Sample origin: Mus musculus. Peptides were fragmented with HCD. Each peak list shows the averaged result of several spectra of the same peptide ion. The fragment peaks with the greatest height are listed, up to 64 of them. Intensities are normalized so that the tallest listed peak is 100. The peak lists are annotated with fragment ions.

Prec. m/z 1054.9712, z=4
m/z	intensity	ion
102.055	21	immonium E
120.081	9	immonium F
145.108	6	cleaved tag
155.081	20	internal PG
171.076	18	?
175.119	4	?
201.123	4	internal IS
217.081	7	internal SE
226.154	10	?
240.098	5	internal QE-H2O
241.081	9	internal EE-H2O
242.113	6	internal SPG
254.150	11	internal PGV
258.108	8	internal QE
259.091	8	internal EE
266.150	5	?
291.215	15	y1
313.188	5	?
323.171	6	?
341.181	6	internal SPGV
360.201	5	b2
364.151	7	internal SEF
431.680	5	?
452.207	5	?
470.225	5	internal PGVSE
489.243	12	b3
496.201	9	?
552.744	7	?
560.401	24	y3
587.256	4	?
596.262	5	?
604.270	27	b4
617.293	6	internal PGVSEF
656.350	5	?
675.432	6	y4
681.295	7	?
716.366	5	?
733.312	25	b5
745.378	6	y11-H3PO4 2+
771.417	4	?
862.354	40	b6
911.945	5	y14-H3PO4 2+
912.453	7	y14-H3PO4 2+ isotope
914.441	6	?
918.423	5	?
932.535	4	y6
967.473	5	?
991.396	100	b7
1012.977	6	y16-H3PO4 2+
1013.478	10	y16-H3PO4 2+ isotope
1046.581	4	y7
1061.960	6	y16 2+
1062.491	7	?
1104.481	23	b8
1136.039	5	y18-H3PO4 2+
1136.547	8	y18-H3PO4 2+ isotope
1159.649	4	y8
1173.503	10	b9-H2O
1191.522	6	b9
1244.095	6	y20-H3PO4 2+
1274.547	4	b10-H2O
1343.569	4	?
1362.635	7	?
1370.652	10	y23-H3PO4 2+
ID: [+144.1021]-SQEDEEEISTSPGVSEFVSDAFDTC[+57.0215]S[+79.9663]LNQEDLRK[+144.1021] [60%]; or [+144.1021]-SQEDEEEISTSPGVSEFVSDAFDT[+79.9663]C[+57.0215]SLNQEDLRK[+144.1021] [35%]
Same sequence; the site is what is uncertain.